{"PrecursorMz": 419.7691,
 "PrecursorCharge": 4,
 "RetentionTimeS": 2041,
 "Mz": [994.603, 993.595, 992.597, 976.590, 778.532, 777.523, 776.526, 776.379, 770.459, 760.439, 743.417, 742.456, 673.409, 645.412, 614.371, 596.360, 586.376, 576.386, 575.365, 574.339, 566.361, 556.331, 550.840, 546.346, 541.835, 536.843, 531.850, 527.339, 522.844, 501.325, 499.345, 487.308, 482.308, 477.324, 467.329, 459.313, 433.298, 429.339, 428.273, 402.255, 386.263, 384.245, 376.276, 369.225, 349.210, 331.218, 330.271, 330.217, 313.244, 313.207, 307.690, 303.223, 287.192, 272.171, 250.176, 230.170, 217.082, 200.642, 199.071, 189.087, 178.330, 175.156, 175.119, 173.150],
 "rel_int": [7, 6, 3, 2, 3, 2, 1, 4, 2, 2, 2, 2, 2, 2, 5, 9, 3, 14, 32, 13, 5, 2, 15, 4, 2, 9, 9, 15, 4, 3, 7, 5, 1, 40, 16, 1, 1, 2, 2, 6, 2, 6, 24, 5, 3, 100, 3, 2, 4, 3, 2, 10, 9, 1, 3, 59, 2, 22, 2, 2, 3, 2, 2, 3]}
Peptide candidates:
- [+229.1629]-TPVSEK[+229.1629]VTK[+229.1629] (99%)
Calculated monoisotopic mass: 1675.0489 Da
Share of listed intensity explained: 73%
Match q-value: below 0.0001
Source protein: Albumin (ALB, P02769)
Protein positions: 490-498
Species: Bos taurus
Order not fixed by the main ion series: none
Peak identities: int(SE-CO) = 189.09, int(SE-H2O) = 199.07, int(SE) = 217.08, tag ion = 230.17, a1 = 303.22, b1 = 331.22, y1 = 376.28, b2 = 428.27, y2-H2O = 459.31, y4++ = 467.33, y2 = 477.32, int(EK[+229.1629]) = 487.31, a3 = 499.35, y5-H2O++ = 522.84, b3 = 527.34, y5++ = 531.85, b6-H2O++ = 541.84, b6++ = 550.84, int(SEK[+229.1629]-H2O) = 556.33, y6-H2O++ = 566.36, int(SEK[+229.1629]) = 574.34, y6++ = 575.37, a4 = 586.38, b4-H2O = 596.36, b4 = 614.37, int(VSEK[+229.1629]) = 673.41, b5 = 743.42, int(PVSEK[+229.1629]) = 770.46
Apparently also in the isolation window: [+229.1629]-TAVC[+57.0215]DIPPR, charge 3, m/z 419.90; its peaks: y1 = 175.12, y2 = 272.17, y3 = 369.23, b2 = 402.26, y4 = 482.31, b3 = 501.33, b5 = 776.38

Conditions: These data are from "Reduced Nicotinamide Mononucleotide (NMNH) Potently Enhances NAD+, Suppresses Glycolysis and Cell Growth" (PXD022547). The sample originates from Homo sapiens. Conditions of this sample: material: cultured cells. Enzyme: trypsin. Peptides were fragmented with HCD and the spectra were recorded on Orbitrap Fusion Lumos.